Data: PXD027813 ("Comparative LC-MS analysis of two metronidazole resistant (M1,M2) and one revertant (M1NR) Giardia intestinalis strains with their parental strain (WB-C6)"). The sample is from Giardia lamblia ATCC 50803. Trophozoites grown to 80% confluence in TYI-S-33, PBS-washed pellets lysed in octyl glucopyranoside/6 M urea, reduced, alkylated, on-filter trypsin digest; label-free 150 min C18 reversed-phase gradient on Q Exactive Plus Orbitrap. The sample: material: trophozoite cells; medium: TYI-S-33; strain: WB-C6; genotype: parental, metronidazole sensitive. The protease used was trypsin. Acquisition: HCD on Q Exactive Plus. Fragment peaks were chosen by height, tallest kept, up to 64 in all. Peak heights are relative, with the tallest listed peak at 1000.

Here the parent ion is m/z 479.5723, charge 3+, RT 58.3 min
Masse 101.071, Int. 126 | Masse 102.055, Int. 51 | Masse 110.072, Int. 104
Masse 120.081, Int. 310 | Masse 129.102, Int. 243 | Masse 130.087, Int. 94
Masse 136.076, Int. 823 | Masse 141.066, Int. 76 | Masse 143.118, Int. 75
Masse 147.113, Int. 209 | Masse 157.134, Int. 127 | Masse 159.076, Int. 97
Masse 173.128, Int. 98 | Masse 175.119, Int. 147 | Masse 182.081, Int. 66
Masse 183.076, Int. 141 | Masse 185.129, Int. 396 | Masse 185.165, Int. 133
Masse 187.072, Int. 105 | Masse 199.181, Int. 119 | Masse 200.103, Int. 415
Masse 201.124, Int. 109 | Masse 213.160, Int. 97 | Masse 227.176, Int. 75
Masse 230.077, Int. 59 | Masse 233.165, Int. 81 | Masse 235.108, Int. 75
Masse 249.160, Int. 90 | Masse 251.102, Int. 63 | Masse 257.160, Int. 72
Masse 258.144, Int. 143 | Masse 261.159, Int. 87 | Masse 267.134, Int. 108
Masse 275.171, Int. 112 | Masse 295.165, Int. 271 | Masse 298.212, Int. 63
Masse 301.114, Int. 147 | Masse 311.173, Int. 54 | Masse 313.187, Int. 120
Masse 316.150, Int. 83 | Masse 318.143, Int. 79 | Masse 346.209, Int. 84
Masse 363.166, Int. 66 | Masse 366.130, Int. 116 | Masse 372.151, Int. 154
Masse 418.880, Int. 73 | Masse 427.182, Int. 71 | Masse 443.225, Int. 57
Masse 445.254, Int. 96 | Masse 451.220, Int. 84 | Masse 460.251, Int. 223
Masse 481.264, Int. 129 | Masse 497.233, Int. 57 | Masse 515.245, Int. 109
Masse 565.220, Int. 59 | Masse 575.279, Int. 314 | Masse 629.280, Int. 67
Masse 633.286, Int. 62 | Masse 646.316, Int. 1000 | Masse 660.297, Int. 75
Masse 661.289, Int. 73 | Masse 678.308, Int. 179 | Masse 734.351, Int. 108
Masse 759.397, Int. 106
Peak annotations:
y1: 147.113
y2: 275.171
y3: 346.209
y4: 460.251
y5: 575.279
y6: 646.316
y7: 759.397
b2: 200.103
b3: 313.187
b5: 515.245
b6: 678.308
y1-H2O: 129.102
y1-NH3: 130.087
y2-H2O: 257.160
y2-NH3: 258.144
y4-NH3: 443.225
b2-NH3: 183.076
b5-H2O: 497.233
b6-H2O: 660.297
b6-NH3: 661.289
internal IA-CO: 157.134
internal AD-CO: 159.076
internal LS-CO: 173.128
internal IA: 185.129
internal AD: 187.072
internal LS: 201.124
internal DN: 230.077
internal ADN: 301.114
internal LSD: 316.150
internal SDY: 366.130
internal ADNA: 372.151
imm. Q: 101.071
imm. Y: 136.076
Call: AQLSDYIADNAQK - high, 99%
Modifications: none; Bonds covered: 10 of 12; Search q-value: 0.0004; Organism: Giardia intestinalis; Neutral mass: 1435.695 Da